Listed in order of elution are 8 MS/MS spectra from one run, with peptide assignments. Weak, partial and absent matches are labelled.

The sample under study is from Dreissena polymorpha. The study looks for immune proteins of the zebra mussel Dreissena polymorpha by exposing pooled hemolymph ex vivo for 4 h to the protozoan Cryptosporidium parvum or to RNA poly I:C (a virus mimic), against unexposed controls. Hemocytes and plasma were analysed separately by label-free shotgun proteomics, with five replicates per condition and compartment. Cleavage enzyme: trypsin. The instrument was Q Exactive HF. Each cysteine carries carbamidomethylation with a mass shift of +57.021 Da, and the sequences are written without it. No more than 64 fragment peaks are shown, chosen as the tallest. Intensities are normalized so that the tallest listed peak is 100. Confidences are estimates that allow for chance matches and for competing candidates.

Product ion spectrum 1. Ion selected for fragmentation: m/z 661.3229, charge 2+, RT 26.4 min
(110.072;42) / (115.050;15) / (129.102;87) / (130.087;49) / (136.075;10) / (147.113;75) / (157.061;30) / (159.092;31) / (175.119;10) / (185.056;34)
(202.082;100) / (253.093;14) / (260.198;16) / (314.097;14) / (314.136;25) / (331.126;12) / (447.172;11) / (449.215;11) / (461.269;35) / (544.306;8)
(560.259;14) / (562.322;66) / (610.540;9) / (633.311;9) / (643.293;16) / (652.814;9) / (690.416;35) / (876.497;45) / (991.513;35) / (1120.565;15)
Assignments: [(147.113, "y1 +K"), (260.198, "y2 +I"), (461.269, "y4 +SN"), (876.497, "y7 +CK[Methyl]I"), (991.513, "y8 +D"), (1120.565, "y9 +E"), (202.082, "b2 +SN"), (331.126, "b3 +E"), (129.102, "y1-H2O"), (130.087, "y1-NH3"), (185.056, "b2-NH3"), (314.097, "b3-NH3"), (652.814, "parent-NH3 2+")]
Best hit: SNEDCK[Methyl]ISNIK [85%]
PTMs: methylation on K6; Error: -2.4 ppm; Matched intensity: 60%

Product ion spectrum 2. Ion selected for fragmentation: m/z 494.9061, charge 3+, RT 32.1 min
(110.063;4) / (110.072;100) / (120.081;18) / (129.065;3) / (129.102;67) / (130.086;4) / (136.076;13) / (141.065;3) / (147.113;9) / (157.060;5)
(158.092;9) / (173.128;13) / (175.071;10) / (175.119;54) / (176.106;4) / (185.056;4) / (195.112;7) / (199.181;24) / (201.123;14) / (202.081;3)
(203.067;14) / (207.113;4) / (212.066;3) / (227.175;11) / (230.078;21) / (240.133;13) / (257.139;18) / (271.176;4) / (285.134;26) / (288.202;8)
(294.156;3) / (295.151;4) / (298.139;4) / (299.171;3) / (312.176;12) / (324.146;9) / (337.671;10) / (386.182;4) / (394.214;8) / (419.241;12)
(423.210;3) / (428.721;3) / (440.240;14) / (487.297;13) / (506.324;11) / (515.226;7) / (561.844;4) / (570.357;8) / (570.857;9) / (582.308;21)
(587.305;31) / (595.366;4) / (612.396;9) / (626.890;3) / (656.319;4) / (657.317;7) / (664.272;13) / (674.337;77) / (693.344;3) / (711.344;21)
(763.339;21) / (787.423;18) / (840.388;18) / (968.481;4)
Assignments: [(175.119, "y1 +R"), (288.202, "y2 +I"), (419.241, "y3 +M"), (582.308, "y4 +Y"), (711.344, "y5 +E"), (840.388, "y6 +E"), (968.481, "y7 +K"), (285.134, "b2 +HF"), (386.182, "b3 +T"), (515.226, "b4 +E"), (158.092, "y1-NH3"), (271.176, "y2-NH3"), (693.344, "y5-H2O"), (257.139, "a2"), (110.072, "Imm-H"), (120.081, "Imm-F"), (136.076, "Imm-Y")]
Best hit: HFTEKEEYMIR [99%]
PTMs: none; Error: -0.6 ppm; Matched intensity: 38%

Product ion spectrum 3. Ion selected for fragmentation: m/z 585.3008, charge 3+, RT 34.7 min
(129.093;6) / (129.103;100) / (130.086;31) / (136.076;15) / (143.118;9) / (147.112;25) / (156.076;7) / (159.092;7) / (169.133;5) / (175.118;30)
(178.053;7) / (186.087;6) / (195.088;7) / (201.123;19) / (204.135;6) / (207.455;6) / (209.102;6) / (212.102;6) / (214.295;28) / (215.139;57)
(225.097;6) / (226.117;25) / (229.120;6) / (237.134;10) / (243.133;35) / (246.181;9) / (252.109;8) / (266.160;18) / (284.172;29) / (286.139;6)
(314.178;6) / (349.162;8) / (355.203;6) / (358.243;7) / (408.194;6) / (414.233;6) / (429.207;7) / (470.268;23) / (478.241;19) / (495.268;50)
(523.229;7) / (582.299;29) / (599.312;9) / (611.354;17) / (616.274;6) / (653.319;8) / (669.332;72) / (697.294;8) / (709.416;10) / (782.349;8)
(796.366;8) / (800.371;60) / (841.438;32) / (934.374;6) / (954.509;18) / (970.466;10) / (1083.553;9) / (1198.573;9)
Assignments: [(147.112, "y1 +K"), (284.172, "y2 +H"), (495.268, "y4 +PN"), (582.299, "y5 +S"), (669.332, "y6 +S"), (800.371, "y7 +M"), (970.466, "y9 +GI"), (1083.553, "y10 +L"), (1198.573, "y11 +D"), (243.133, "b2 +IQ[Deamidated]"), (841.438, "b8"), (954.509, "b9 +I"), (129.103, "y1-H2O"), (130.086, "y1-NH3"), (266.160, "y2-H2O"), (478.241, "y4-NH3"), (782.349, "y7-H2O"), (653.319, "b6-H2O"), (215.139, "a2"), (186.087, "internal AN"), (212.102, "internal PN"), (252.109, "internal NH"), (286.139, "internal DLG"), (349.162, "internal PNH"), (414.233, "internal KDLG"), (429.207, "internal ANKD")]
Best hit: IQ[Deamidated]ANKDLGIMSSPNHK [98%]
PTMs: deamidation on Q2; Error: -1.3 ppm; Matched intensity: 67%

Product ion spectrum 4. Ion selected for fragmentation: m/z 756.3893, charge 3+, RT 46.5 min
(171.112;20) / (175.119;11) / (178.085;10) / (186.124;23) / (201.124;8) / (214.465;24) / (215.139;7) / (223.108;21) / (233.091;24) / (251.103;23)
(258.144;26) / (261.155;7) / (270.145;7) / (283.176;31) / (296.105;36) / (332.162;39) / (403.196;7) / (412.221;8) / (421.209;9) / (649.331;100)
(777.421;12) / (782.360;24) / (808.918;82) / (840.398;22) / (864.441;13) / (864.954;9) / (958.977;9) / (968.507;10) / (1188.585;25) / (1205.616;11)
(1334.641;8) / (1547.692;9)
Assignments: [(261.155, "y3 +GGK"), (777.421, "y8"), (1205.616, "y12"), (1334.641, "y13 +E"), (251.103, "b2 +YS"), (421.209, "b4 +VA"), (649.331, "b6 +VE"), (808.918, "b15 2+"), (186.124, "y2-H2O"), (1188.585, "y12-NH3"), (864.441, "y17-H2O 2+"), (233.091, "b2-H2O"), (332.162, "b3-H2O"), (403.196, "b4-H2O"), (223.108, "a2"), (171.112, "internal VA"), (258.144, "internal KE"), (283.176, "internal PGK"), (412.221, "internal EPGK")]
Best hit: YSVAVEPGKEGEEIKPGSFGGK via the M+2 peak [90%]
PTMs: none; Matched intensity: 72%

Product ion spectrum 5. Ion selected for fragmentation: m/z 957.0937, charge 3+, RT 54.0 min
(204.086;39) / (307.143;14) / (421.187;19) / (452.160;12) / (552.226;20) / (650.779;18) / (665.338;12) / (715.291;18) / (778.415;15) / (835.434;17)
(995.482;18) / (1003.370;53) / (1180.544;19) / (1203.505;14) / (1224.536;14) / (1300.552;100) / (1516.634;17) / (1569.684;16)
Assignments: [(307.143, "y2 +CK"), (421.187, "y3 +N"), (552.226, "y4 +M"), (715.291, "y5 +Y"), (1003.370, "y7 +CQ"), (1203.505, "y9 +SI"), (1300.552, "y10 +P"), (650.779, "y10 2+"), (1516.634, "y12 +TD"), (665.338, "b7"), (778.415, "b8 +L"), (835.434, "b9 +G"), (995.482, "b10 +C"), (1180.544, "b12 +GQ"), (1224.536, "b23 2+"), (452.160, "internal CQY")]
Best hit: IVGNHSGLGCGQTATDPSICQYMNCK via the M+1 peak [99%]
PTMs: only the fixed ones; Matched intensity: 87%

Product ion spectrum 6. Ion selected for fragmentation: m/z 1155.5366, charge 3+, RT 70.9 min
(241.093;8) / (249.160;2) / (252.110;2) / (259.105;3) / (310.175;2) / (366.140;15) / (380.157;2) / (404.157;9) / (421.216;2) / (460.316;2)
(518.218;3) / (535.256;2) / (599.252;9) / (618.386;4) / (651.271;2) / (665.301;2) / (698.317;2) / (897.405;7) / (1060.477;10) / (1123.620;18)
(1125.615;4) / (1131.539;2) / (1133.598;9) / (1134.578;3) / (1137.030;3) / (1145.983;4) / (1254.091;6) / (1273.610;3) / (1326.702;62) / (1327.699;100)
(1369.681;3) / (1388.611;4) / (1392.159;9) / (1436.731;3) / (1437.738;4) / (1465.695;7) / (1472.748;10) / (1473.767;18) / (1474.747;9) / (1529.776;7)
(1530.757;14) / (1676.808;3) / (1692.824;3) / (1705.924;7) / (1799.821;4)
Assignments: [(310.175, "y2 +YK"), (599.252, "y4 +CE"), (698.317, "y5 +V"), (897.405, "y7 +AQ"), (1060.477, "y8 +Y"), (1273.610, "y10 +NV"), (1388.611, "y11 +D"), (1799.821, "y15"), (1137.030, "y19 2+"), (1254.091, "y21 2+ +YA"), (1392.159, "y23 2+ +YI"), (1465.695, "y24 2+ +F"), (259.105, "b3 +NGS"), (535.256, "b5 +YI"), (421.216, "y3-H2O"), (241.093, "b3-H2O"), (404.157, "b4-H2O"), (518.218, "b5-NH3"), (665.301, "b6-NH3")]
Best hit: NGSYIFYIYAKEDTPAN[Deamidated]KDNVYAQVCEYK [80%]

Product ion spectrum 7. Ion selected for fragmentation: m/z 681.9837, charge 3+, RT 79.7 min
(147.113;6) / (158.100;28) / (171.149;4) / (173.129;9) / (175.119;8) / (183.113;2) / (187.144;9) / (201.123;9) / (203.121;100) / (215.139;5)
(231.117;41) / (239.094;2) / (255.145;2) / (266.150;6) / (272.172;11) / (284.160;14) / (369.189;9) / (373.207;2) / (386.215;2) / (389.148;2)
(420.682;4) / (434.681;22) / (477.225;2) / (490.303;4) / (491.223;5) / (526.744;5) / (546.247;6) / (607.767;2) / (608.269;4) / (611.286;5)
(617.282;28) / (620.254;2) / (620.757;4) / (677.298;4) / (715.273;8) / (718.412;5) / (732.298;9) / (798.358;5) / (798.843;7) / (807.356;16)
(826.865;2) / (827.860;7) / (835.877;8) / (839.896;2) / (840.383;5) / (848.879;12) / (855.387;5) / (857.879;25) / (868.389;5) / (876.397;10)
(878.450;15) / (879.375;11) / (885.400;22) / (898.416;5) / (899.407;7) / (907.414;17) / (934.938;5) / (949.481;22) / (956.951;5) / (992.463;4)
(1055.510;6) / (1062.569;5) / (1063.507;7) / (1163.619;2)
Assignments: [(175.119, "y1 +R"), (272.172, "y2 +P"), (386.215, "y3 +N"), (546.247, "y4 +C"), (617.282, "y5 +A"), (732.298, "y6 +D"), (879.375, "y7 +F"), (992.463, "y8 +L"), (1063.507, "y9 +A"), (807.356, "y15 2+"), (857.879, "y16 2+ +T"), (907.414, "y17 2+ +V"), (956.951, "y18 2+ +V"), (231.117, "b2 +MV"), (255.145, "y2-NH3"), (369.189, "y3-NH3"), (715.273, "y6-NH3"), (798.358, "y15-H2O 2+"), (798.843, "y15-NH3 2+"), (848.879, "y16-H2O 2+"), (898.416, "y17-H2O 2+"), (203.121, "a2"), (173.129, "internal VT-CO"), (183.113, "internal VT-H2O"), (201.123, "internal VT")]
Best hit: MVVTGAAAEIALFDACNPR with a potassium ion in place of a proton (+37.956 Da); the site is not settled [90%]

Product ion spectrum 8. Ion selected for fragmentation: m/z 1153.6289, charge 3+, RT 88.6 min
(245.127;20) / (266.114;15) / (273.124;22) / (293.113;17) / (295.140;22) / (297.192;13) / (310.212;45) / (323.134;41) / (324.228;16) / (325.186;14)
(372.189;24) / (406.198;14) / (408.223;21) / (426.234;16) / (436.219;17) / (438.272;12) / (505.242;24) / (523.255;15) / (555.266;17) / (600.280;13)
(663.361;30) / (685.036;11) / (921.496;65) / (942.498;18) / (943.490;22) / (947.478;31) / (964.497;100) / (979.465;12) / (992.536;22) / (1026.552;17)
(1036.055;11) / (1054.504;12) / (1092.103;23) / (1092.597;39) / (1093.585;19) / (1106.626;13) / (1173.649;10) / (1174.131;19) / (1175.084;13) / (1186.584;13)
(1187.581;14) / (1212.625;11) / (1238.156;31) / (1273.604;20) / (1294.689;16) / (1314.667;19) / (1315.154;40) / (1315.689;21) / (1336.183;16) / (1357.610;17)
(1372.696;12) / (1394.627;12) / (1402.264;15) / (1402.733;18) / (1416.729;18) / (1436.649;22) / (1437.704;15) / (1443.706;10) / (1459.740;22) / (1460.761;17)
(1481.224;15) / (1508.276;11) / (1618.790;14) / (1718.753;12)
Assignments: [(1106.626, "b10"), (942.498, "b19 2+"), (1092.103, "b22 2+ +VSL"), (1173.649, "b23 2+ +Y"), (1238.156, "b24 2+ +E"), (1294.689, "b25 2+ +I"), (310.212, "y3-H2O"), (1093.585, "y10-H2O"), (1026.552, "b21-H2O 2+"), (1508.276, "b29-NH3 2+"), (1092.597, "b22 2+ isotope")]
Best hit: DKSPVNRPLVFVTSSGAGAVSLYEIVDETPIVP via the M+2 peak [60%]